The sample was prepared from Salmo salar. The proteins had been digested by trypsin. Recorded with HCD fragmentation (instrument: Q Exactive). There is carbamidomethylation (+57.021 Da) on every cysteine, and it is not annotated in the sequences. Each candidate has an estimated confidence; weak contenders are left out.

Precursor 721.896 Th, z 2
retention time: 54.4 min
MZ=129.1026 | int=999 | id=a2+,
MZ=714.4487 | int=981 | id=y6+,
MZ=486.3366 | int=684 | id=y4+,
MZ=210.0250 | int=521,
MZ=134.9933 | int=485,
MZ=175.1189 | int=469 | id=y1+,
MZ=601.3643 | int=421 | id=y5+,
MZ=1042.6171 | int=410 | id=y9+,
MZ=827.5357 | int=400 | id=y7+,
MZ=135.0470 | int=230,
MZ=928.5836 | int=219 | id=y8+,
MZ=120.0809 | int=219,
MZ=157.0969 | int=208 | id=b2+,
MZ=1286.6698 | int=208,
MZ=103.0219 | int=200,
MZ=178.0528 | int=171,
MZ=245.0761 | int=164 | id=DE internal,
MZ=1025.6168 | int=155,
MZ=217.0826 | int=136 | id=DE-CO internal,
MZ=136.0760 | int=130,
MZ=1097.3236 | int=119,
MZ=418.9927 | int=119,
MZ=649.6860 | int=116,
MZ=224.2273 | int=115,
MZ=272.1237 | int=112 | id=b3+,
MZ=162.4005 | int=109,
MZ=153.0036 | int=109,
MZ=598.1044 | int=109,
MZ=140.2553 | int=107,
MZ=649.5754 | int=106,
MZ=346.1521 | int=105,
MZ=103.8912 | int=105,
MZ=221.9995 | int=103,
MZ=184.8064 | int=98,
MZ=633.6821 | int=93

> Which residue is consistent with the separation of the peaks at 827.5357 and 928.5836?
Gap 101.0479: threonine (T), residue mass 101.0477.

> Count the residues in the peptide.
Number of residues: 13.

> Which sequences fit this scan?
1) GVDENTIIDVLVR, 0.99

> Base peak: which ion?
The identity of the m/z 129.1026 peak is a2+: the first 2 residues (GV), charge 1+, minus CO.